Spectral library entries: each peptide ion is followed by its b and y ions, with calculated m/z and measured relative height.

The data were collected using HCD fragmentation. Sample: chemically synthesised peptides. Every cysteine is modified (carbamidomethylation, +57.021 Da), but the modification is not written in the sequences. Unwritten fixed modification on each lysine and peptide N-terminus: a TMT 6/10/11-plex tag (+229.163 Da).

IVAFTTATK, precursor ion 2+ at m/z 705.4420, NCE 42
343.254 100 b1
376.276 38 y1
442.323 64 b2
477.323 31 y2
513.360 53 b3
548.361 24 y3
649.408 21 y4
660.428 20 b4
750.456 18 y5
761.476 11 b5
862.524 7 b6
897.524 12 y6
933.561 4 b7
968.561 14 y7
1034.608 2 b8
1067.630 11 y8

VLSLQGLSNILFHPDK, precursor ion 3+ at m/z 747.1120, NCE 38
294.681 5 y3²⁺
329.239 8 b1
363.211 14 y4²⁺
376.276 32 y1
436.745 2 y5²⁺
442.323 6 b2
491.303 10 y2
493.287 3 y6²⁺
529.355 6 b3
549.829 1 y7²⁺
588.355 100 y3
642.439 9 b4
650.367 1 y9²⁺
725.414 14 y4
735.419 1 y11²⁺
770.497 12 b5
826.490 2 b13²⁺
827.519 20 b6
872.483 11 y5
940.603 8 b7
985.567 6 y6
1027.635 5 b8
1141.678 11 b9
1254.762 5 b10
1367.846 5 b11
1514.914 3 b12

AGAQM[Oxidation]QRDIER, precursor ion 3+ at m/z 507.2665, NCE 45
175.119 100 y1
301.207 16 b1
304.162 15 y2
344.690 2 y5²⁺
358.229 48 b2
408.720 8 y6²⁺
417.246 47 y3
429.266 73 b3
532.273 28 y4
552.277 2 b8²⁺
557.324 33 b4
608.819 5 b9²⁺

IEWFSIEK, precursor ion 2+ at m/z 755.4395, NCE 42
343.254 56 b1
376.276 50 y1
472.297 100 b2
505.318 35 y2
618.402 16 y3
658.376 34 b3
705.434 36 y4
805.445 27 b4
852.503 25 y5
892.477 28 b5
1038.582 14 y6
1134.603 7 b7
1167.625 11 y7

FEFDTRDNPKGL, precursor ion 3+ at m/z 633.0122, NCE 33
322.221 1 y4²⁺
377.239 1 b1
506.281 2 b2
565.330 100 y8²⁺
570.780 4 b7²⁺
627.801 1 b8²⁺
643.434 3 y4
696.378 2 y10²⁺
757.477 1 y5
760.899 1 y11²⁺
768.377 26 b4

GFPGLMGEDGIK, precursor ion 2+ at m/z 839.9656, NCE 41
287.192 100 b1
376.276 83 y1
434.260 74 b2
489.360 8 y2
531.313 5 b3
546.381 87 y3
588.334 27 b4
661.408 17 y4
701.418 27 b5
790.451 8 y5
832.459 11 b6
847.472 20 y6
889.480 5 b7
978.513 16 y7
1018.523 7 b8
1133.550 17 b9
1148.618 5 y9
1190.571 8 b10
1245.671 18 y10
1303.655 2 b11